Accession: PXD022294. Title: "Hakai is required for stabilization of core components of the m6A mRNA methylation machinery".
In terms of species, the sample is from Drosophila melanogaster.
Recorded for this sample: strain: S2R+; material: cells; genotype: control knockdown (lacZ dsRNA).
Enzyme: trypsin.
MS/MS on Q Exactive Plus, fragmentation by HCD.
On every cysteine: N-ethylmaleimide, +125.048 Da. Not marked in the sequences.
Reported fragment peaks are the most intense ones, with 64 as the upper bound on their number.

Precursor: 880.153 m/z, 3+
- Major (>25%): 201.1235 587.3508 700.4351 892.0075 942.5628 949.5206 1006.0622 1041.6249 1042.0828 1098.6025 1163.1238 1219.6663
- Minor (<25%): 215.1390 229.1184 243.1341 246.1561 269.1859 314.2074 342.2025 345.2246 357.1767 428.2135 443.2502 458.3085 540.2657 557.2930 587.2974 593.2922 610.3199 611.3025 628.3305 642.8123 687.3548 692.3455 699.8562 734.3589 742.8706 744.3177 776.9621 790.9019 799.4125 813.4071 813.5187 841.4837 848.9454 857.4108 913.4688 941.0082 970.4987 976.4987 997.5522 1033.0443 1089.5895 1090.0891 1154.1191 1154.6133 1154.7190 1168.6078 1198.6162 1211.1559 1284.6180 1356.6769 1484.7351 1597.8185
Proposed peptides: {"TVIENALDTERNQIVELIEIVAR": "99%"}
Chemical formula: C114H196N32O39 | Monoisotopic mass: 2637.4337 Da | Cleavages seen: 19 of 22 | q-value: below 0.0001 | Protein: Protein unc-13 homolog 4B (stac, Q9VBY8) | Residues: 826-848 | Organism: Drosophila melanogaster | Residues the ladder does not order: T1-V2, R11-N12, A22-R23
Assigned peaks: 1219.6663 (y21^2); 1163.1238 (y20^2); 201.1235 (b2); 1098.6025 (y19^2); 1006.0622 (y17^2); 1041.6249 (y9); 949.5206 (y16^2); 942.5628 (y8); 700.4351 (y6); 892.0075 (y15^2); 587.3508 (y5); 813.5187 (y7); 742.8706 (b13^2); 314.2074 (b3); 1154.6133 (y20-17^2); 243.1341 (internal-IE); 1211.1559 (y21-17^2); 458.3085 (y4); 1090.0891 (y19-17^2); 628.3305 (b6); 1154.1191 (y20-18^2); 1154.7190 (y10); 443.2502 (b4); 215.1390 (internal-IE-28); 776.9621 (y13^2); 799.4125 (b14^2); 357.1767 (internal-IEN); 841.4837 (y14^2); 345.2246 (y3); 611.3025 (b6-17); 734.3589 (b13-17^2); 246.1561 (y2); 610.3199 (b6-18); 1484.7351 (b13); 342.2025 (internal-VIE); 428.2135 (internal-IENA); 913.4688 (b16^2); 790.9019 (b14-17^2); 540.2657 (b5-17); 1089.5895 (y19-18^2); 557.2930 (b5); 941.0082 (y16-17^2); 997.5522 (y17-17^2); 1597.8185 (b14); 1356.6769 (b12); 229.1184 (internal-LD); 848.9454 (b15^2)